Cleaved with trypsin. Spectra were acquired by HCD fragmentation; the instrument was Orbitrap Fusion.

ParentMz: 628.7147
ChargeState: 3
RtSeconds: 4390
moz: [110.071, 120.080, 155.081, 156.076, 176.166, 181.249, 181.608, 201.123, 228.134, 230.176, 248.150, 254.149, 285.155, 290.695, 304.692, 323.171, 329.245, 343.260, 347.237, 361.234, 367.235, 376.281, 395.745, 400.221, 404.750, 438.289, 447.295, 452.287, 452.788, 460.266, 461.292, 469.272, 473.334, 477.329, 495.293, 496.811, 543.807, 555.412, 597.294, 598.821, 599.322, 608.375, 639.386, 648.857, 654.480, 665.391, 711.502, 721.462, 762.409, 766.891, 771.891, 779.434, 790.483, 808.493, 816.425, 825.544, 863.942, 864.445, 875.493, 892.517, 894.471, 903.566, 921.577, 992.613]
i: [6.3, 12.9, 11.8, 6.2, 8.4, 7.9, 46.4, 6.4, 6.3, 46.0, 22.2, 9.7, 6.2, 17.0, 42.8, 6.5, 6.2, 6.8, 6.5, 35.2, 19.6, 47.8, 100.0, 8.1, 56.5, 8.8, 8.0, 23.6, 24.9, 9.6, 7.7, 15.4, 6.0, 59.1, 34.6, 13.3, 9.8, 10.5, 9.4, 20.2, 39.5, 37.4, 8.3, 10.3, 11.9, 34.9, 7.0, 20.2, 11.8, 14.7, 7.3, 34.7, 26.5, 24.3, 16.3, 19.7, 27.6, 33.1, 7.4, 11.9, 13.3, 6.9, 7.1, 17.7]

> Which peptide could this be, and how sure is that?
(tmt)-HQLLSIALNGMTK(tmt), probability 0.95

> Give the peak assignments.
110.071 = imm H | 201.123 = int(LS) | 228.134 = int(LN) | 248.150 = b2(2+) | 285.155 = int(LNG) | 304.692 = b3(2+) | 361.234 = b4(2+) | 367.235 = b1 | 376.281 = y1 | 395.745 = b5-H2O(2+) | 404.750 = b5(2+) | 452.287 = b6-H2O(2+) | 452.788 = b6-H2O(2+) iso1 | 461.292 = b6(2+) | 477.329 = y2 | 495.293 = b2 | 496.811 = b7(2+) | 608.375 = b3 | 665.391 = y4 | 721.462 = b4 | 762.409 = y5-NH3 | 779.434 = y5 | 790.483 = b5-H2O | 808.493 = b5 | 875.493 = y6-NH3 | 892.517 = y6 | 903.566 = b6-H2O | 921.577 = b6 | 992.613 = b7

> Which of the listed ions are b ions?
b1, b2, b3, b4, b5, b6 and b7.

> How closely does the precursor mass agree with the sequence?
Computed m/z 628.7096, giving +8.2 ppm error.

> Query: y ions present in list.
y1, y2, y4, y5 and y6.

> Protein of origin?
Altronate oxidoreductase (uxaB, P0A6L8), residues 354 to 366.